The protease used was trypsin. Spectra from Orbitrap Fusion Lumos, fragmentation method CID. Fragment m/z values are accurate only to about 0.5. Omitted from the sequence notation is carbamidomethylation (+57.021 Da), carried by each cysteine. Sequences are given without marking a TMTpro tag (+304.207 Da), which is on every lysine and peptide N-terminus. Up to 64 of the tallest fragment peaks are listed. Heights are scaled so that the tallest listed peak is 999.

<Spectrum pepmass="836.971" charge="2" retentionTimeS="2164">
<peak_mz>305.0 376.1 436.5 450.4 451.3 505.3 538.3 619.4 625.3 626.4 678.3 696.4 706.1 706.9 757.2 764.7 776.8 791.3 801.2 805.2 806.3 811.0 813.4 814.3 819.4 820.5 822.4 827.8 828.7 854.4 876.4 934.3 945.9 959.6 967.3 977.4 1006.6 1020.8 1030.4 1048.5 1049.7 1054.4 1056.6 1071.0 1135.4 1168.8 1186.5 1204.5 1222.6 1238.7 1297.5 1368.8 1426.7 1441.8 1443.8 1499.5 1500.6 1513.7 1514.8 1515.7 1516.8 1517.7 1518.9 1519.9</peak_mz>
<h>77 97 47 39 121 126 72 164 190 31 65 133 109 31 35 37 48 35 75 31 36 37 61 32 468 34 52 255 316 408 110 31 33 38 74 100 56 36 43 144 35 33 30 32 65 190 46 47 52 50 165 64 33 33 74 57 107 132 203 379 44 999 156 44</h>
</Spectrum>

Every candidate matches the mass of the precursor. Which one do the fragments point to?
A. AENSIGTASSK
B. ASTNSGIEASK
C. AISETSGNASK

The peptide is AENSIGTASSK (A). b and y ions matched to peaks: 19 for A, 8 for B and 7 for C.

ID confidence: confident
What each peak is:
376.1  b1
451.3  y1
505.3  b2
538.3  y2
619.4  b3
625.3  y3
626.4  y3 isotope
696.4  y4
706.1  b4
706.9  b4 isotope
791.3  a5
801.2  b5-H2O
819.4  b5
820.5  b5 isotope
827.8  precursor-H2O++
854.4  y6
876.4  b6
959.6  b7-H2O
977.4  b7
1030.4  b8-H2O
1048.5  b8
1049.7  b8 isotope
1135.4  b9
1168.8  y9
1204.5  b10-H2O
1222.6  b10
1297.5  y10